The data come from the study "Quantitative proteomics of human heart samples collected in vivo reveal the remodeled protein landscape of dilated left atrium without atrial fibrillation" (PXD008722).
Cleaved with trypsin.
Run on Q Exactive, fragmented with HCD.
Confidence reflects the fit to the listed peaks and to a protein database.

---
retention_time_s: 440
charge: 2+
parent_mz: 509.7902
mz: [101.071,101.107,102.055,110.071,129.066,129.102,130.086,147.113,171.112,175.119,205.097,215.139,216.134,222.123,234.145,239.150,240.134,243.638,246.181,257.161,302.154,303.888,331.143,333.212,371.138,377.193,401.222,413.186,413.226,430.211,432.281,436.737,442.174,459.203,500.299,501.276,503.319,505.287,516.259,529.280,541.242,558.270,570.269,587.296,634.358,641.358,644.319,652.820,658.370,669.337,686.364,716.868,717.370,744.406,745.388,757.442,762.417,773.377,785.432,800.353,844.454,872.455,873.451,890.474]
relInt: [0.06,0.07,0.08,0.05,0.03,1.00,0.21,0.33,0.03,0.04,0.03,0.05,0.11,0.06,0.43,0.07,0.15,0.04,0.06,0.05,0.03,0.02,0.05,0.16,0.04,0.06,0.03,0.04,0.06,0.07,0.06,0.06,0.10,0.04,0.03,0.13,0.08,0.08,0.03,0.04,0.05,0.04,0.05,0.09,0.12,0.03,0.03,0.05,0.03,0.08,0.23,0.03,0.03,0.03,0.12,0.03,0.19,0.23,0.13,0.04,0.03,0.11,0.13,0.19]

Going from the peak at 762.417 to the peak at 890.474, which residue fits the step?
A residue mass of 128.059, that of glutamine (Q), matches the observed gap of 128.057.

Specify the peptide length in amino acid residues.
Residue count: 9.

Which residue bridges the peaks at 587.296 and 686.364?
Difference 99.068, in line with valine (V) (residue mass 99.068).

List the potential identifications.
1. KQQMAVVSK	almost certain, 99%

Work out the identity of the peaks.
ion	m/z
y1	147.113
y2	234.145
y3	333.212
y4	432.281
y5	503.319
y6	634.358
y7	762.417
y8	890.474
b2	257.161
b4	516.259
b5	587.296
b6	686.364
b7	785.432
b8^2	436.737
y1-18	129.102
y1-17	130.086
y2-18	216.134
y7-18	744.406
y7-17	745.388
y8-17	873.451
b2-18	239.150
b2-17	240.134
b5-17	570.269
b6-17	669.337
a1	101.107
a6	658.370
a7	757.442
precursor-17^2	501.276
int AV	171.112
int MAV	302.154
int QMA	331.143
int MAVV	401.222
int QMAV	430.211
int QQMA	459.203
imm Q	101.071

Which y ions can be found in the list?
y1, y2, y3, y4, y5, y6, y7 and y8.

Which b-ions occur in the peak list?
b2, b4, b5, b6, b7 and b8.